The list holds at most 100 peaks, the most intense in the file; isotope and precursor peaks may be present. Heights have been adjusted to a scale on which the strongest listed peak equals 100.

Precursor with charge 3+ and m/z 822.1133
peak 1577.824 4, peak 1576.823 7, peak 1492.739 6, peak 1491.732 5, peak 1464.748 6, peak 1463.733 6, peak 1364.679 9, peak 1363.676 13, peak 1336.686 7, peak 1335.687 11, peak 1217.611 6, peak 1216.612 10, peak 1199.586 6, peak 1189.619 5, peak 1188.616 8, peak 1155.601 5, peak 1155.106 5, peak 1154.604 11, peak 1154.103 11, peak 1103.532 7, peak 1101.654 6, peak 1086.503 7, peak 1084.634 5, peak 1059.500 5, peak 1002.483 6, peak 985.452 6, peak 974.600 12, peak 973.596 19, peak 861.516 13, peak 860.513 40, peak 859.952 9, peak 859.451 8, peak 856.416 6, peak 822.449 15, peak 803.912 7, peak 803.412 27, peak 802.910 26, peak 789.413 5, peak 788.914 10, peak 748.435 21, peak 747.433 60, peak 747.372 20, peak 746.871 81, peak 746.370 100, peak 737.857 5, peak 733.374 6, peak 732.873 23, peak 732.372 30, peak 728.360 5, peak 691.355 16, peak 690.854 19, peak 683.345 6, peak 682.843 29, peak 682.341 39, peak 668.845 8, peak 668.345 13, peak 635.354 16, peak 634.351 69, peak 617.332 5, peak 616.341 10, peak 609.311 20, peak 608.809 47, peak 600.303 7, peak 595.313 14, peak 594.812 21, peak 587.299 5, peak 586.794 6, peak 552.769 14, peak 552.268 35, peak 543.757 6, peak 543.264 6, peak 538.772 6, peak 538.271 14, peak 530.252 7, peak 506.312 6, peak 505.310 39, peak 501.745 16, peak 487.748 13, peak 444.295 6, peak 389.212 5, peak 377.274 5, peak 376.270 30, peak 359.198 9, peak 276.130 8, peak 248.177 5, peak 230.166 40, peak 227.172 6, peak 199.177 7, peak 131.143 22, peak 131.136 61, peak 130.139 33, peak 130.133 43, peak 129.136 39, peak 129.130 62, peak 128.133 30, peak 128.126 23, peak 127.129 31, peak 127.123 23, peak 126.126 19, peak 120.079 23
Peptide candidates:
- [+229.1629]-AC[+57.0215]RQQETLFQLLIEEK[+229.1629]	secure, 99%
Modifications: a TMT 6/10/11-plex tag on the N-terminus, carbamidomethylation on C2 and a TMT 6/10/11-plex tag on K16
Molecular formula: C103[13C]8H184N26[15N]2O32S
Calculated monoisotopic mass: 2463.3561 Da
Backbone bonds with an ion: 11 of 15
Source protein: Inositol polyphosphate 1-phosphatase (Inpp1, P49442)
Species: Mus musculus
Assignments: imm. F = 120.08, tag reporter = 126.13, tag reporter = 127.12, tag reporter = 127.13, tag reporter = 128.13, tag reporter = 128.13, tag reporter = 129.13, tag reporter = 129.14, tag reporter = 130.13, tag reporter = 130.14, tag reporter = 131.14, tag reporter = 131.14, LL-CO internal = 199.18, LL internal = 227.17, cleaved tag = 230.17, FQ internal = 276.13, y1 = 376.27, y1 isotope = 377.27, LFQ internal = 389.21, b6^2+ = 501.75, y2 = 505.31, y2 isotope = 506.31, b7-H2O^2+ = 543.26, b7-NH3^2+ = 543.76, b7^2+ = 552.27, b7^2+ isotope = 552.77, b3-NH3 = 600.30, b8^2+ = 608.81, b8^2+ isotope = 609.31, y3-H2O = 616.34, b3 = 617.33, y3 = 634.35, y3 isotope = 635.35, b9^2+ = 682.34, b9^2+ isotope = 682.84, b9^2+ 2nd isotope = 683.35, b4-NH3 = 728.36, b10-NH3^2+ = 737.86, b10^2+ = 746.37, b10^2+ isotope = 746.87, b10^2+ 2nd isotope = 747.37, y4 = 747.43, y4 isotope = 748.44, b11^2+ = 802.91, b11^2+ isotope = 803.41, b11^2+ 2nd isotope = 803.91, b5-NH3 = 856.42, b12^2+ = 859.45, b12^2+ isotope = 859.95, y5 = 860.51, y5 isotope = 861.52, y6 = 973.60, y6 isotope = 974.60, b6-NH3 = 985.45, b6 = 1002.48, y7-NH3 = 1084.63, b7-NH3 = 1086.50, y7 = 1101.65, b7 = 1103.53, a8 = 1188.62, a8 isotope = 1189.62, b8-NH3 = 1199.59, b8 = 1216.61, b8 isotope = 1217.61, a9 = 1335.69, a9 isotope = 1336.69, b9 = 1363.68, b9 isotope = 1364.68, a10 = 1463.73, a10 isotope = 1464.75, b10 = 1491.73, b10 isotope = 1492.74

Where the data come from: Sample from Mus musculus. Recorded for this sample: run type: fraction series; material: striatum; mixed conditions: vehicle + L-dopa and sitagliptin + L-dopa; fraction: fraction 07. Protein cleavage by trypsin. MS instrument: Orbitrap Exploris 240 | fragmentation: HCD.